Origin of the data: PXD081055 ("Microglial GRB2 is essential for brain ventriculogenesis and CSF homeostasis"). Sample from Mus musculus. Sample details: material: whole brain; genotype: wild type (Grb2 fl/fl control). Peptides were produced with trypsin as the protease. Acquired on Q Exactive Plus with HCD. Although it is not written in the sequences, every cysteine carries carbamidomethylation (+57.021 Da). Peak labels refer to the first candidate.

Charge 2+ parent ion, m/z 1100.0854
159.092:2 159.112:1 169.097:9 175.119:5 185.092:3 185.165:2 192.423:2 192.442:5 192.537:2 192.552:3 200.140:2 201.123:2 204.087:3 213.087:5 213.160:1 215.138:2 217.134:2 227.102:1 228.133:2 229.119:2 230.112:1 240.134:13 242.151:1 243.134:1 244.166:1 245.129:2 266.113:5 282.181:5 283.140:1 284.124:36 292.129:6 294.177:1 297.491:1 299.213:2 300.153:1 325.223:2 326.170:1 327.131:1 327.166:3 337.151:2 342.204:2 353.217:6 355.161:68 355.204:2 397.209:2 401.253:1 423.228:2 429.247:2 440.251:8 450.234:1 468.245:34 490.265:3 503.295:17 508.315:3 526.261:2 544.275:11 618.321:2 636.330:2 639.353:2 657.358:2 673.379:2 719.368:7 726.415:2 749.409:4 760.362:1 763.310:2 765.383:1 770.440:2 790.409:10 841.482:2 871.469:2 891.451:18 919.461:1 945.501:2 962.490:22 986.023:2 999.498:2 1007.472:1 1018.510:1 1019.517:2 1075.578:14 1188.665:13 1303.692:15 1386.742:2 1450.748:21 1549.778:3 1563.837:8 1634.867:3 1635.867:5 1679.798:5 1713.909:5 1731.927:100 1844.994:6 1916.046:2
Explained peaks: 175.119 -> y1 +R; 503.295 -> y4 +SQI; 618.321 -> y5 +D; 719.368 -> y6 +T; 790.409 -> y7 +A; 891.451 -> y8 +T; 962.490 -> y9 +A; 1075.578 -> y10 +L; 1188.665 -> y11 +L; 1303.692 -> y12 +D; 1450.748 -> y13 +F; 1563.837 -> y14 +L; 1634.867 -> y15 +A; 1731.927 -> y16 +P; 1916.046 -> y18 +AL; 213.087 -> b2 +DP; 284.124 -> b3 +A; 355.161 -> b4 +A; 468.245 -> b5 +L; 636.330 -> b7 +PA; 1713.909 -> y16-H2O; 266.113 -> b3-H2O; 337.151 -> b4-H2O; 450.234 -> b5-H2O; 185.092 -> a2; 327.166 -> a4; 440.251 -> a5; 169.097 -> int. PA; 201.123 -> int. DL-CO; 229.119 -> int. DL; 240.134 -> int. PAA; 242.151 -> int. QI; 282.181 -> int. ALP; 342.204 -> int. DLL; 353.217 -> int. PAAL; 429.247 -> int. PALF; 544.275 -> int. PALFD; 657.358 -> int. PALFDL
Possible peptides:
#1 DPAALPALFDLLATATDSQIR - very high, 99%
PTMs: none
Chemical formula: C98H159N25O32
Theoretical neutral mass: 2198.1583 Da
Cleavages seen: 17 of 20
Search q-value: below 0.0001
Neutral mass: 2198.156 Da